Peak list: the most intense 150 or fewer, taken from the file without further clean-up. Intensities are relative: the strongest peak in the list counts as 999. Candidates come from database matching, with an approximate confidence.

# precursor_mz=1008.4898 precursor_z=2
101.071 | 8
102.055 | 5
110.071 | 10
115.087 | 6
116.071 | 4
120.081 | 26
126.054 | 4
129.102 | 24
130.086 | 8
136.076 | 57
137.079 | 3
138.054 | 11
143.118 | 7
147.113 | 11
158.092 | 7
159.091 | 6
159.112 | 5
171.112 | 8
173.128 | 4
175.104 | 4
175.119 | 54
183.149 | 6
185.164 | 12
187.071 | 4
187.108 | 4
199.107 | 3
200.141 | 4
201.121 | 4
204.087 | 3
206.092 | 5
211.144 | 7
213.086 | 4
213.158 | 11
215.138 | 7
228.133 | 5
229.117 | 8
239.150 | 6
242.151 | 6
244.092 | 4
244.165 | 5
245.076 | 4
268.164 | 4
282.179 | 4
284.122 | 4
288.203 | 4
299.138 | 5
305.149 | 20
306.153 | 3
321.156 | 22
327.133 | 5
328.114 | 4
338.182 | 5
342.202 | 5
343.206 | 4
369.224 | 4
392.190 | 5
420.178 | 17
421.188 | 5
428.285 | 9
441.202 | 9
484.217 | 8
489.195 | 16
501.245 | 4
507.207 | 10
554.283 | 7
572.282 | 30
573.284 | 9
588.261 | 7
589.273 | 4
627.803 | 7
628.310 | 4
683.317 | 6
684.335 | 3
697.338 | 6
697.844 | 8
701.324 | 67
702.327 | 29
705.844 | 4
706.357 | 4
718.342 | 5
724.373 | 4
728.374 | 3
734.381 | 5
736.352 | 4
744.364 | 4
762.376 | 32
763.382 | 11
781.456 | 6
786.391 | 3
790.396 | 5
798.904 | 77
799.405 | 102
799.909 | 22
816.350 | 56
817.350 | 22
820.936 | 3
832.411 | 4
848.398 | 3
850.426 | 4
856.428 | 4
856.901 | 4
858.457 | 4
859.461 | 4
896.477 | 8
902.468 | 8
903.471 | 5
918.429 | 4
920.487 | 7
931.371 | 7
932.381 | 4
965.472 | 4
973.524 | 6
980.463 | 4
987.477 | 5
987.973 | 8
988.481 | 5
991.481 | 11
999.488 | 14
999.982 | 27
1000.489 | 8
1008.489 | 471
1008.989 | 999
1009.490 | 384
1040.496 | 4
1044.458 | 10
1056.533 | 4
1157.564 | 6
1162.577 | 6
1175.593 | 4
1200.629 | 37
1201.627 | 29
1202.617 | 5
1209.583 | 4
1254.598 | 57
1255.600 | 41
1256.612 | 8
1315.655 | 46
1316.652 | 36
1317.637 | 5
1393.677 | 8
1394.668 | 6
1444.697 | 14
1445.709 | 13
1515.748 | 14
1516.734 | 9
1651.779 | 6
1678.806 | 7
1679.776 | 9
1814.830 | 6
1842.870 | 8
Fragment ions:
1008.989 p++ M+1
1008.489 p++
1009.490 p++ M+2
799.405 y13++ M+1
798.904 y13++
701.324 y5+
136.076 imm Y
1254.598 y10+
816.350 y6+
175.119 y1+
1315.655 b11+
1255.600 y10+ M+1
1200.629 b10+
1316.652 b11+ M+1
762.376 b6+
572.282 y4+
702.327 y5+ M+1
1201.627 b10+ M+1
999.982 p-NH3++
799.909 y13++ M+2
321.156 y2-NH3+
817.350 y6+ M+1
305.149 b2+
420.178 b3+
489.195 b4-H2O+
1444.697 b12+
999.488 p-H2O++
1515.748 b13+
1445.709 b12+ M+1
763.382 b6+ M+1
507.207 b4+
1044.458 y8+
573.284 y4+ M+1
1000.489 p-NH3++ M+1
484.217 y3-NH3+
1393.677 y11-NH3+
1256.612 y10+ M+2
229.117 int. LD
697.844 y11-NH3++ M+1
554.283 int. PLLDD
158.092 y1-NH3+
588.261 b5-H2O+
1678.806 b14+
627.803 y10++
211.144 int. PL
931.371 y7+
183.149 int. PL-CO
1157.564 y9+
683.317 y5-H2O+
697.338 y11-NH3++
102.055 imm E
338.182 y2+
790.396 y13-NH3++
342.202 int. LLD
299.138 int. YY-CO
159.112 int. SV-CO
734.381 a6+
327.133 int. YY
187.108 int. SV
343.206 int. SVR
501.245 y3+
245.076 int. DE
705.844 y11++
628.310 y10++ M+1
856.428 y14++
744.364 b6-H2O+
932.381 y7+ M+1
201.121 int. LD-CO
306.153 b2+ M+1
137.079 imm Y M+1
Candidate: [Formyl]-YLDSVRPLLDDEAYYR
Estimated confidence: 85%
Calculated mass: 2014.9636 Da
Precursor mass error: +0.7 ppm
Intensity explained: 86%
Bonds covered: 14 of 15
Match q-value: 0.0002
Taxon: Mus musculus
Stretches of unproven order: Y1-L2

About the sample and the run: Sample species: Mus musculus. The sample: genotype: wild type; material: skeletal muscle; extract: integral membrane fraction (carbonate-extracted); time: adult. Cleaved with trypsin.